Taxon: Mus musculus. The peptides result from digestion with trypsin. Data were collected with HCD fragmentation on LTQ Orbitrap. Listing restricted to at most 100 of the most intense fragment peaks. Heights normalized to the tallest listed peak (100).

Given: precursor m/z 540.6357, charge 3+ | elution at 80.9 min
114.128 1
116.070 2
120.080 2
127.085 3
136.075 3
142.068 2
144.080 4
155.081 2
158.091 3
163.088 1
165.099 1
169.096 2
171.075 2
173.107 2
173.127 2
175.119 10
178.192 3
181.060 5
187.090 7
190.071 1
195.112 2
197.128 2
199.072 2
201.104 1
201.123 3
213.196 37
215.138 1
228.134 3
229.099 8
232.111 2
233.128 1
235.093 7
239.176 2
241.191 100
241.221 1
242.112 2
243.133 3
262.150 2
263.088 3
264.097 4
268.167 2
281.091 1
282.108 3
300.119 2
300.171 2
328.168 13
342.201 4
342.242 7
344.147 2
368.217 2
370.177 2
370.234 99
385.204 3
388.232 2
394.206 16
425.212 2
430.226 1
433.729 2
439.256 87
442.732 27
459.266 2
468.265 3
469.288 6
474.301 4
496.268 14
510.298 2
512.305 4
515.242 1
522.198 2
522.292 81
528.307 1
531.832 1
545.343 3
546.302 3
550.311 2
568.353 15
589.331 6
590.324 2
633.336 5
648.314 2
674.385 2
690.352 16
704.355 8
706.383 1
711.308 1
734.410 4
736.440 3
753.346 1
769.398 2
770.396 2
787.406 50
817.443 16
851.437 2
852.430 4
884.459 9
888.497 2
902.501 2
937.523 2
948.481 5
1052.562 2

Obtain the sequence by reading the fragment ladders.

Taking the precursor at m/z 540.6357 with its charge of 3+, we get a neutral mass of 1618.885 Da.

y series from the C-terminal end, starting value H2O + H+ (19.018):
y1 175.119: +156.101 = R
y 388.232: +213.113 = a gap, perhaps G + R, or N + V
y 459.266: +71.034 = A
y 546.302: +87.036 = S
y 633.336: +87.034 = S
y 690.352: +57.016 = G
y 787.406: +97.054 = P
y 884.459: +97.053 = P
y 1052.562: +168.103 = a gap, perhaps A + P
Delta mass, final y ion to intact peptide (MH+): 567.33 = a gap that this step does not resolve

b ions in order from the N-terminus, measured from a proton (1.007):
b 241.191: +240.184 = a gap that this step does not resolve
b 469.288: +228.097 = a gap, perhaps D + L/I, or E + V, or M + P, or N + N
b 568.353: +99.065 = V
b 736.440: +168.087 = a gap, perhaps A + P

Putting the steps together: [240.184][228.097]V[168.087]PPGSSA[213.113]R. This is not a full sequence.

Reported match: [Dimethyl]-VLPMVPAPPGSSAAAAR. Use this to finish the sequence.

[Dimethyl]-VL weighs 240.184, for the gap of 240.184.
PM weighs 228.093, for the gap of 228.097.
PA weighs 168.090, for the gap of 168.087.
AAA weighs 213.111, for the gap of 213.113.
The peptide's calculated mass is 1618.886 Da.

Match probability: 90%
Assigned peaks:
175.119  y1
388.232  y4
459.266  y5
546.302  y6
633.336  y7
690.352  y8
787.406  y9
394.206  y9^2
884.459  y10
442.732  y10^2
1052.562  y12
241.191  b2
469.288  b4
568.353  b5
736.440  b7
158.091  y1-NH3
300.171  y3-NH3
769.398  y9-H2O
385.204  y9-H2O^2
433.729  y10-H2O^2
213.196  a2
242.112  PGS internal
268.167  VPA internal
328.168  PMV internal